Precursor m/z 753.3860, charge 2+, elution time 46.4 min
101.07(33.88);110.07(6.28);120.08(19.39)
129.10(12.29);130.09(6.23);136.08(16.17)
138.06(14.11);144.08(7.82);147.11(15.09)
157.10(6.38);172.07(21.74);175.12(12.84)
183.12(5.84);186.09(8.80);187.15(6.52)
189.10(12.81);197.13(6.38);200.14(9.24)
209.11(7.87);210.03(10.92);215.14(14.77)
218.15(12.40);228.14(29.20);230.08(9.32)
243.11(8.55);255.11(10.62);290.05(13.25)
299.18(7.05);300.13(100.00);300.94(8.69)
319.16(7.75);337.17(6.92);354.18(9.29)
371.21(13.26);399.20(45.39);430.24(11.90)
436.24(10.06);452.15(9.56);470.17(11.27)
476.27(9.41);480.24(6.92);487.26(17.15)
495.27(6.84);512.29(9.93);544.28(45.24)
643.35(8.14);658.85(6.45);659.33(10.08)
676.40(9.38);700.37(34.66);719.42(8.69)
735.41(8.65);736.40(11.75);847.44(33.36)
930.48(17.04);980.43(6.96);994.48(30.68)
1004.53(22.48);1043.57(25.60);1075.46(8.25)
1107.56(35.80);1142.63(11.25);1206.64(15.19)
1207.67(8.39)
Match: [Carbamidomethyl]-GGQVLM[Oxidation]FGVGGPDAK
Estimated probability: 75%
Competing matches: nothing close
Annotation:
101.07: Q immonium
120.08: F immonium
129.10: y1-H2O
130.09: y1-NH3
144.08: a2
147.11: y1
157.10: int GV
172.07: b2
186.09: int GQ
200.14: y2-H2O
218.15: y2
228.14: int QV
300.13: b3
371.21: a4
399.20: b4
430.24: y4
487.26: y5
495.27: b5-NH3
512.29: b5
544.28: y6
643.35: y7
658.85: y13-H2O++
659.33: b6
700.37: y8
847.44: y9
930.48: y10-CH4SO
994.48: y10
1043.57: y11-CH4SO
1107.56: y11
1142.63: y12-CH4SO
1206.64: y12

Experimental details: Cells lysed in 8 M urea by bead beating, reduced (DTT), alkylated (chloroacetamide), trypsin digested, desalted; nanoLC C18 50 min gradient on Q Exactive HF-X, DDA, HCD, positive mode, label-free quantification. Sample conditions: material: bacterial cells; medium: meat simulation medium; time: exponential growth phase. Digestion enzyme: trypsin. How were the spectra acquired? On Q Exactive HF-X, using HCD.